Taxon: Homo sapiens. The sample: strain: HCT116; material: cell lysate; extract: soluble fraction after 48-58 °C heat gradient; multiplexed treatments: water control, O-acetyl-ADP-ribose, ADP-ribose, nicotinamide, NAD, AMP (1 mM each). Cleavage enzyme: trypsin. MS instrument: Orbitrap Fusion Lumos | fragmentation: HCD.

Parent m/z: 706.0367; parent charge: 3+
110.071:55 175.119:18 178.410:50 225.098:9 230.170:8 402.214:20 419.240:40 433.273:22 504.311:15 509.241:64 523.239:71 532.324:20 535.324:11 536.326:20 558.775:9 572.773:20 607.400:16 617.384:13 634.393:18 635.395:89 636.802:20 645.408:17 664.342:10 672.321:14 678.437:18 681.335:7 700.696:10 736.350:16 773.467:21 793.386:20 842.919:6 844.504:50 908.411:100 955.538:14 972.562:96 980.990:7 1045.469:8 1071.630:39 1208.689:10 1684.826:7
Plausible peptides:
  [+304.2071]-QAC[+57.0215]EDHVQAQILPFR | confident
Modifications: a TMTpro tag on the N-terminus and carbamidomethylation on C3
Precursor mass error: +1.3 ppm
Cleavages seen: 13 of 14
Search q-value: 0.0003
From protein: Cullin-4A (CUL4A, Q13619)
Organism: Homo sapiens
Observed mass: 2115.088 Da
Order taken from the database: P13-F14
Explained peaks: imm H at 110.071, y1 at 175.119, y3-NH3 at 402.214, y3 at 419.240, b1 at 433.273, b2 at 504.311, b6 2+ at 523.239, y4 at 532.324, b7 2+ at 572.773, b8 2+ at 636.802, y5 at 645.408, b3 at 664.342, b9 2+ at 672.321, b10 2+ at 736.350, y6 at 773.467, b4 at 793.386, y7 at 844.504, b5 at 908.411, y8-NH3 at 955.538, y8 at 972.562, b6 at 1045.469, y9 at 1071.630, y10 at 1208.689